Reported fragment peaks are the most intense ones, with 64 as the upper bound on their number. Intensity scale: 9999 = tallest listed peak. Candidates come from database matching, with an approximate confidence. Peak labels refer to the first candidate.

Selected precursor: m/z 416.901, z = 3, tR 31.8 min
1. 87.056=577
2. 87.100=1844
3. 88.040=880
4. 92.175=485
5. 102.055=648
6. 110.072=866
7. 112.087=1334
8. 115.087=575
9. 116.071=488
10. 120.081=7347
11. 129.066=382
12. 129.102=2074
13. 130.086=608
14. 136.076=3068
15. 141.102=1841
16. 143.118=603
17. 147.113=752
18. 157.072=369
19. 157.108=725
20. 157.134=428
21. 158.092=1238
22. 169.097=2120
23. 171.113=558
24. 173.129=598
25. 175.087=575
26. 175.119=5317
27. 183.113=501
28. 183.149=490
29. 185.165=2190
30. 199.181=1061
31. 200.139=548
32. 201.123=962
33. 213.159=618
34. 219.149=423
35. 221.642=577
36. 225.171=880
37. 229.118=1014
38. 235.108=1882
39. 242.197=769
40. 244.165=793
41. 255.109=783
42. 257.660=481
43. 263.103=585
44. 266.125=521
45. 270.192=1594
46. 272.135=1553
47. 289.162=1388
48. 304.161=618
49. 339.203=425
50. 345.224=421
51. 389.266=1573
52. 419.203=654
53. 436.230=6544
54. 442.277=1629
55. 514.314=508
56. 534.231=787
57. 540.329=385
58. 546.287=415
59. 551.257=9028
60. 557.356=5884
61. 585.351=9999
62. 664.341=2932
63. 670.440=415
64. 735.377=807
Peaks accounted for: 175.12 y1, 289.16 y2, 436.23 y3, 551.26 y4, 664.34 y5, 735.38 y6, 270.19 b2, 514.31 b4, 257.66 b4++, 585.35 b5, 157.11 y1-H2O, 158.09 y1-NH3, 272.14 y2-NH3, 419.20 y3-NH3, 534.23 y4-NH3, 242.20 a2, 389.27 a3, 557.36 a5, 141.10 int. PA-CO, 169.10 int. PA, 201.12 int. ID-CO, 229.12 int. ID, 235.11 int. DF-CO, 263.10 int. DF, 87.06 imm. N, 88.04 imm. D, 112.09 imm. R-NH3, 120.08 imm. F
Plausible peptides:
1) RIFPAIDFNR (confident)
Elemental formula: C58H89N17O14; Calculated mass: 1247.6775 Da; Species: Aliivibrio salmonicida; Observed mass: 1247.681 Da; Order not fixed by the main ion series: R1-I2, F3-P4

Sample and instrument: This sample is of Aliivibrio salmonicida LFI1238 origin. The sample: strain: LFI1238; medium: minimal medium with 1% beta-chitin as sole carbon source; time: mid-exponential phase. Cleavage enzyme: trypsin. Mass spectrometer Q Exactive, fragmentation HCD.